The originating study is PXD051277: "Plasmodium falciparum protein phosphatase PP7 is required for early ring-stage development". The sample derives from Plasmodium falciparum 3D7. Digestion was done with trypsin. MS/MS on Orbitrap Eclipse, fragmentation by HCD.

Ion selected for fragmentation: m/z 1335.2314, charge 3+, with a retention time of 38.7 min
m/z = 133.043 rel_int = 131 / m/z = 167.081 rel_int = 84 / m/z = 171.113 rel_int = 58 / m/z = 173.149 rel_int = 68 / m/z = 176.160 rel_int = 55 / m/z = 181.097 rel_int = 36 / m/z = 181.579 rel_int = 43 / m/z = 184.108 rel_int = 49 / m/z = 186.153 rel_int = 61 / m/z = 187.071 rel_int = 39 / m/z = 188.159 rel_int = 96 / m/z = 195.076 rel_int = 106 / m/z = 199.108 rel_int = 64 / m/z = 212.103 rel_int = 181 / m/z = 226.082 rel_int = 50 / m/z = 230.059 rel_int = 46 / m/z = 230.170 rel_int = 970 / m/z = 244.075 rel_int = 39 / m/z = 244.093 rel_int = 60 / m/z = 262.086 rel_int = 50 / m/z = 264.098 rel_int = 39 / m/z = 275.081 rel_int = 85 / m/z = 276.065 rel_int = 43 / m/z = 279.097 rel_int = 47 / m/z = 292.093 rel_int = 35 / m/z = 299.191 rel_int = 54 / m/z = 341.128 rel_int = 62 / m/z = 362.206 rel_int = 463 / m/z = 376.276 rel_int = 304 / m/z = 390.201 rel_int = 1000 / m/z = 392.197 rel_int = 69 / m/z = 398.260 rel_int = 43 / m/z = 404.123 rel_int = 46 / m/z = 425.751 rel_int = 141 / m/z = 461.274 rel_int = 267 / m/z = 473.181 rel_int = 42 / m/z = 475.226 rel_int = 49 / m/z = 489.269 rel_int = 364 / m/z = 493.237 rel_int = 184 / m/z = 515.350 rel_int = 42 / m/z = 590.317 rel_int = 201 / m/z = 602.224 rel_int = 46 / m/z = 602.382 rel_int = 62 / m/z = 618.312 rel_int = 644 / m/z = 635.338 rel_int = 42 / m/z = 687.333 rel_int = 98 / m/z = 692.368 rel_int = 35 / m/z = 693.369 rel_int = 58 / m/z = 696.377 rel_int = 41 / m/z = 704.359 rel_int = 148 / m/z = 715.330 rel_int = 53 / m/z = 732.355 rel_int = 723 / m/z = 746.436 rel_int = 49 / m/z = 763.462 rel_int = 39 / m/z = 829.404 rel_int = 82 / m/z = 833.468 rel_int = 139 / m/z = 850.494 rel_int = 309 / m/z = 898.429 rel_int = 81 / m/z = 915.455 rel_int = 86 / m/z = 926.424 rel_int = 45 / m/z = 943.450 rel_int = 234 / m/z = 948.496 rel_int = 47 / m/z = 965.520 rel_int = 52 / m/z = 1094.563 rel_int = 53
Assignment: (tmt)-C(cam)VENPNPTC(cam)NENNGGC(cam)DADATC(cam)TEEDSGSSRK(tmt) (fairly high, 90%)
Elemental formula: C148[13C]8H249N47[15N]2O66S4
Mass error: -0.1 ppm
Matched intensity: 83%
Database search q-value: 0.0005
Protein: Merozoite surface protein 1 (MSP1, Q8I0U8)
Location: 1647-1678
Organism: Plasmodium falciparum
Ion assignments: 133.04 Imm-C(cam), 171.11 internal-PT-CO, 181.10 internal-PT-H2O, 184.11 internal-NP-CO, 187.07 internal-DA, 199.11 internal-PT, 212.10 internal-NP, 226.08 internal-EN-H2O, 230.17 intact tag, 244.08 internal-TC(cam)-H2O, 244.09 internal-EN, 262.09 internal-TC(cam), 275.08 internal-C(cam)N, 276.07 internal-C(cam)D, 362.21 a1, 376.28 y1, 390.20 b1, 404.12 internal-C(cam)NE, 425.75 y6++, 461.27 a2, 473.18 internal-NPTC(cam), 489.27 b2, 515.35 y2-NH3, 590.32 a3, 602.22 internal-PTC(cam)NE, 602.38 y3-NH3, 618.31 b3, 704.36 a4, 715.33 b4-NH3, 732.36 b4, 746.44 y5-NH3, 763.46 y5, 829.40 b5, 833.47 y6-NH3, 850.49 y6, 915.46 a6, 926.42 b6-NH3, 943.45 b6, 948.50 y7-NH3, 965.52 y7, 1094.56 y8